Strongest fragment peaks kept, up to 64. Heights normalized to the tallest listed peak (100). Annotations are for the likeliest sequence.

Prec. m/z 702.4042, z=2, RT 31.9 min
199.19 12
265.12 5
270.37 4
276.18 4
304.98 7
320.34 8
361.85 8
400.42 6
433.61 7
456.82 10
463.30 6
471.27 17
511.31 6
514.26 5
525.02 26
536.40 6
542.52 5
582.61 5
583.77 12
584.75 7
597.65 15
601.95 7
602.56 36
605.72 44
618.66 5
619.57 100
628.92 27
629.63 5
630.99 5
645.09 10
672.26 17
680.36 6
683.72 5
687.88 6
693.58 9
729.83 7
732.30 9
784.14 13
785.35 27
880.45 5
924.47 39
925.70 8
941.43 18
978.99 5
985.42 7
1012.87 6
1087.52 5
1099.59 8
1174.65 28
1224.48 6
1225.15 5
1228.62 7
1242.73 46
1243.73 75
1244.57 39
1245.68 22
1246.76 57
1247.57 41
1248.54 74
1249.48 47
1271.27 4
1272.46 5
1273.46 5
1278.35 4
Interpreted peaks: 265.12: y2+ +VF; 463.30: y4+ +PT; 732.30: y6+ +IR; 525.02: b2+ +(itraq8)-GY; 672.26: b3+ +F; 785.35: b4+ +I; 941.43: b5+ +R; 471.27: b5++; 924.47: b5-NH3+; 693.58: p-H2O++
Candidate: (itraq8)-GYFIRPTVF
Assignment confidence: firm
Modified residues: an iTRAQ 8-plex tag on the N-terminus | Theoretical neutral mass: 1402.7916 Da | Precursor mass error: +1.6 ppm | Cleavages seen: 5 of 8 | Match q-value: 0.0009 | Protein: Magnesium-activated aldehyde dehydrogenase, cytosolic (ALD6, P54115) | Observed mass: 1402.794 Da | Cleavage: one end was not made by the enzyme

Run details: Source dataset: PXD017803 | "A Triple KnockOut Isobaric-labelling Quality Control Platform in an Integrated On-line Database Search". Sample species: Saccharomyces cerevisiae. The proteins were cleaved with trypsin. Fragmentation | CID. Fragment m/z values are accurate only to about 0.5.